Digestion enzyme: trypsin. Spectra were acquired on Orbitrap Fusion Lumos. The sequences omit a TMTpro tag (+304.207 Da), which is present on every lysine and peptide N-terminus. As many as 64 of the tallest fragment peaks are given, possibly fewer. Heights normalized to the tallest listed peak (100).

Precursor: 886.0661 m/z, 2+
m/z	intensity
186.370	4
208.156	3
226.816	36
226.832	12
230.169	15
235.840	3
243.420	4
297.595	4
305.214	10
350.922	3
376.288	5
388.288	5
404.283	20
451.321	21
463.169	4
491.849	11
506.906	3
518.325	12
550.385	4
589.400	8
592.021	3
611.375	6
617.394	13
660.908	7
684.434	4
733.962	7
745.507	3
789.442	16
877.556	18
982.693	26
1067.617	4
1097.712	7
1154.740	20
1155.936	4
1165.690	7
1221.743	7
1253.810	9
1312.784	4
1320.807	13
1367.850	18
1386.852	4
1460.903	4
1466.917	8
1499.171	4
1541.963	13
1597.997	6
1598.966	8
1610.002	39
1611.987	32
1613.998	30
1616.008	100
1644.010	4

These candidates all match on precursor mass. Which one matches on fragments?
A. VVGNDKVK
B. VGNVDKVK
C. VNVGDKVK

Answer: C (VNVGDKVK). Matched b and y ions by option: 12 for A, 12 for B and 16 for C.

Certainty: 0.99
What each peak is: 305.214 is tag ion, 376.288 is a1, 404.283 is b1, 451.321 is y1, 518.325 is b2, 550.385 is y2, 589.400 is a3, 611.375 is b6^2, 617.394 is b3, 660.908 is b7^2, 684.434 is y7^2, 789.442 is b5, 877.556 is parent-NH3^2, 982.693 is y3, 1097.712 is y4, 1154.740 is y5, 1221.743 is b6, 1253.810 is y6, 1320.807 is b7, 1367.850 is y7